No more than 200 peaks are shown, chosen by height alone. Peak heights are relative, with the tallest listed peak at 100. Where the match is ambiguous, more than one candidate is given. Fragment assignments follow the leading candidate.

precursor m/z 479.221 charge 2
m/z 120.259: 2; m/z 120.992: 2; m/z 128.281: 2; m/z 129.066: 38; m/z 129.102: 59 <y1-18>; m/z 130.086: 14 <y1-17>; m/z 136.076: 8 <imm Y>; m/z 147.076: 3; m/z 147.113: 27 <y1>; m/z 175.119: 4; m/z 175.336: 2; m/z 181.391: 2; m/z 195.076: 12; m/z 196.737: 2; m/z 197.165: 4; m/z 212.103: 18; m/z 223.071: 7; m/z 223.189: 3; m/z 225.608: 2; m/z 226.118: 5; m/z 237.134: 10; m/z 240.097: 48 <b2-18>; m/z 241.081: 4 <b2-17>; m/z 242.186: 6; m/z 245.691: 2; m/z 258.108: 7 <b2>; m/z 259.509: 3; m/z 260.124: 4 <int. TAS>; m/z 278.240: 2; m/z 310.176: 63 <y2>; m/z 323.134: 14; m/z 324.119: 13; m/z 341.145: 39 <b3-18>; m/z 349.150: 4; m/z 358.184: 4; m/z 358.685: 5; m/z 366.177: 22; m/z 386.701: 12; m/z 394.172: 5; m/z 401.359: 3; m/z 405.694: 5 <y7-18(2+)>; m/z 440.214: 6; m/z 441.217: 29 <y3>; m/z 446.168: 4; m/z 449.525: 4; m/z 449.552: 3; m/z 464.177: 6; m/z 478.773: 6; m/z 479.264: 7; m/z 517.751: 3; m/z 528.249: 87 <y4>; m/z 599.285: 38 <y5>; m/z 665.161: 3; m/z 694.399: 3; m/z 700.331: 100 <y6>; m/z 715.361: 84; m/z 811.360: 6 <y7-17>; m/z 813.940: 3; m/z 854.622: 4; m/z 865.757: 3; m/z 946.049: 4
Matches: {"EQTASMYK": "99%"}
Formula: C40H64N10O15S | Calculated monoisotopic mass: 956.4273 Da | Explained intensity: 60% | Backbone bonds with an ion: 6 of 7 | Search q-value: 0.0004 | Protein: ERBB-3 BINDING PROTEIN 1 (EBP1, Q96327) | Observed mass: 956.427 Da

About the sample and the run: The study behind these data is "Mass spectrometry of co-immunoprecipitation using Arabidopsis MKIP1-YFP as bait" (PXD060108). Sampled organism(s): Arabidopsis thaliana. Experimental condition: strain: Col-0; extract: anti-YFP co-immunoprecipitate. The peptides result from digestion with trypsin. Instrument = Q Exactive. Peaks come from MaxQuant's processed lists, in which most multiply charged fragments are given as 1+.